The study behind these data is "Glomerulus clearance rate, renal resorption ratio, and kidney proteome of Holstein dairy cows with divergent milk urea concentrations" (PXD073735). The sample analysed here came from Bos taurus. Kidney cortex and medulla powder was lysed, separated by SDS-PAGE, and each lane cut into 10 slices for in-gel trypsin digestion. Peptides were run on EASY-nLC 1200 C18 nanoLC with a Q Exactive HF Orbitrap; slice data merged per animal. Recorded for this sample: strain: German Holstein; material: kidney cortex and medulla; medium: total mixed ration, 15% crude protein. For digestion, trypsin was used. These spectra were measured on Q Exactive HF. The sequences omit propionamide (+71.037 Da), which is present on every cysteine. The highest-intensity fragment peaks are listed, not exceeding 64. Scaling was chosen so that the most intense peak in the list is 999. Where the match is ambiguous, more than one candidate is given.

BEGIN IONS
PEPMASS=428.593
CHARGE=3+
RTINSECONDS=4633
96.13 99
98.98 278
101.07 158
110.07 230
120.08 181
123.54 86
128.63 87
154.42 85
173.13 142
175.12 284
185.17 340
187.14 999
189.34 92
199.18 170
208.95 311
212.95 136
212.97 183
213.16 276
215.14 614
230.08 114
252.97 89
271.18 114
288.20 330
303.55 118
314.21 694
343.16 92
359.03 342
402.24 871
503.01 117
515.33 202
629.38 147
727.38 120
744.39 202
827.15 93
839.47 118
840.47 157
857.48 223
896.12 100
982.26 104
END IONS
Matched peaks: y_1+ +R (175.12), y_2+ +L (288.20), y_3+ +N (402.24), y_4+ +L (515.33), y_5+ +N (629.38), y_6+ +D (744.39), y_7+ +L (857.48), b_2+ +TL (215.14), b_3+ +V (314.21), y_2-NH3+ (271.18), y_6-NH3+ (727.38), y_7-H2O+ (839.47), y_7-NH3+ (840.47), a_2+ (187.14), int LV-CO (185.17), int LV (213.16), int DN (230.08), int LDN (343.16)
Ranking:
#1 TLVLLDNLNLR 99%
Modified residues: none | Calculated monoisotopic mass: 1282.7609 Da | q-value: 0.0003 | Observed mass: 1282.757 Da